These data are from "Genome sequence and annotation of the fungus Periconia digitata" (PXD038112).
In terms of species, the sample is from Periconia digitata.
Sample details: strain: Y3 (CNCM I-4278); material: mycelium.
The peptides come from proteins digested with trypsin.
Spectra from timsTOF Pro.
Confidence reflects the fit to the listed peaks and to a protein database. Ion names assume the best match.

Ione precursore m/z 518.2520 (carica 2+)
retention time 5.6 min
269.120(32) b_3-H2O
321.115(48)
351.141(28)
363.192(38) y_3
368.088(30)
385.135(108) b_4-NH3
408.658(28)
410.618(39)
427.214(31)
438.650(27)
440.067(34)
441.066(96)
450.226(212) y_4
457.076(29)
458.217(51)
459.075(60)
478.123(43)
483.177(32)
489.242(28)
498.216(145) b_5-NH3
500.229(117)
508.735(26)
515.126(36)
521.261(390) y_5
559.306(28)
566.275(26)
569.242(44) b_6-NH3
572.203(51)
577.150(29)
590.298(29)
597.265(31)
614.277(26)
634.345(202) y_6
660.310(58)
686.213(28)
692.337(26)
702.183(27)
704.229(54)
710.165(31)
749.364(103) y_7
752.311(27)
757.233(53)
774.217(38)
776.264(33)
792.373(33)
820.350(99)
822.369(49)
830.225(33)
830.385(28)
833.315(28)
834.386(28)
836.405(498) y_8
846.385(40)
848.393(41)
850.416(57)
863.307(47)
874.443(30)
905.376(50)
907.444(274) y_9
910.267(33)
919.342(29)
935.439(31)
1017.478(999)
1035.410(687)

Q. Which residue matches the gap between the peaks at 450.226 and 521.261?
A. Gap: 71.035 | Match: alanine (A) | Residue mass: 71.037

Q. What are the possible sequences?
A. QASDLASTSR
Match probability: 99%
Not ruled out: none